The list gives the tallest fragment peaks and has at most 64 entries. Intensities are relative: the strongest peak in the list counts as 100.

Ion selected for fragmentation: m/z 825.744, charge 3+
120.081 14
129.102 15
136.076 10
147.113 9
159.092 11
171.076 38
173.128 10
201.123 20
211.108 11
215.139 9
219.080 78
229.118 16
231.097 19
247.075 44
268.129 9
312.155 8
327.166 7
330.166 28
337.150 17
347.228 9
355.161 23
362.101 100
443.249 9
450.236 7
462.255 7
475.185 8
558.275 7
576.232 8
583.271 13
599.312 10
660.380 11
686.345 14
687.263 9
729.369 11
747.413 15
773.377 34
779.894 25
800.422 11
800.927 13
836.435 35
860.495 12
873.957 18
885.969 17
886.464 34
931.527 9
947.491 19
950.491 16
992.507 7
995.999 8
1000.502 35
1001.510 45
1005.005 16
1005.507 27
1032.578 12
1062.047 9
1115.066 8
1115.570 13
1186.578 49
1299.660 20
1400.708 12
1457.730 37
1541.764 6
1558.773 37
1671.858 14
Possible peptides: {"DMDLTEVITGTLWNLSSHDSIK": "confident"}
Modified residues: none
Calculated mass: 2474.1999 Da
Matched intensity: 69%
Bonds covered: 19 of 21
From protein: Catenin delta-1 (CTNND1, O60716)
Protein's organism: Homo sapiens
Measured neutral mass: 2474.210 Da
Residues the ladder does not order: D1-M2, S20-I21
Peak labels: 129.10 = y1-H2O+ | 147.11 = y1+ | 159.09 = W immonium | 173.13 = internal LS-CO | 201.12 = internal LS | 215.14 = internal LT | 219.08 = a2+ | 229.12 = internal DL | 231.10 = internal TE | 247.08 = b2+ | 312.16 = internal DLT-H2O | 330.17 = internal DLT | 347.23 = y3+ | 362.10 = b3+ | 443.25 = internal LTEV | 462.26 = y4+ | 475.19 = b4+ | 576.23 = b5+ | 599.31 = y5+ | 686.35 = y6+ | 687.26 = b6-H2O+ | 729.37 = y13++ | 773.38 = y7+ | 779.89 = y14++ | 836.44 = y15++ | 885.97 = y16++ | 886.46 = y8+ | 950.49 = y17++ | 992.51 = y18-NH3++ | 1000.50 = y9+ | 1115.07 = y20++ | 1115.57 = y20++ 13C | 1186.58 = y10+ | 1299.66 = y11+ | 1400.71 = y12+ | 1457.73 = y13+ | 1541.76 = y14-NH3+ | 1558.77 = y14+ | 1671.86 = y15+

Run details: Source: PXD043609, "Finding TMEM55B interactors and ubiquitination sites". The sample originates from Homo sapiens. Proteolysis was carried out with trypsin. These are HCD spectra acquired on Orbitrap Fusion Lumos.